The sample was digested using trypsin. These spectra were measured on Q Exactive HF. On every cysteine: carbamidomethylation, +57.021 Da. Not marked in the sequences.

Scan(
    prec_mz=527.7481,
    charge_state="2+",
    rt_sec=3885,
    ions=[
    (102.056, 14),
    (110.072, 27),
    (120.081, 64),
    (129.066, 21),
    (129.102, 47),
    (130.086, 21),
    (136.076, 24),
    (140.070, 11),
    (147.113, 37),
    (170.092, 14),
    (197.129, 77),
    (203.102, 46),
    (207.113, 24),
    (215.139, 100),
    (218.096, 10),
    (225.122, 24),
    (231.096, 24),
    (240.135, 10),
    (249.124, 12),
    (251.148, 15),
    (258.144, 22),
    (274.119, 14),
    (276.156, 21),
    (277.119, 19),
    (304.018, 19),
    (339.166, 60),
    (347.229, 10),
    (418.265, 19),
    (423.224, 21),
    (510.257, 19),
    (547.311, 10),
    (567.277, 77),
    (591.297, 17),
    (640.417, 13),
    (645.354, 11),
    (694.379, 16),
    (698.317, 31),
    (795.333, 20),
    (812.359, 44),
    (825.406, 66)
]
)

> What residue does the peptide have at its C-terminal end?
It is lysine (K).

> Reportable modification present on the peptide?
The answer is no.

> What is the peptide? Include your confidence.
#1 EINMGSFEK (0.99)

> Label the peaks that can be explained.
102.06  a1
120.08  imm F
129.10  y1-H2O
130.09  y1-NH3
147.11  y1
215.14  a2
225.12  b2-H2O
249.12  internal FE-CO
258.14  y2-H2O
276.16  y2
277.12  internal FE
339.17  b3-H2O
423.22  y3
510.26  y4
567.28  y5
698.32  y6
795.33  y7-NH3
812.36  y7

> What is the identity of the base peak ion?
For m/z 215.139, the assignment is a2: the first 2 residues (EI), charge 1+, minus CO.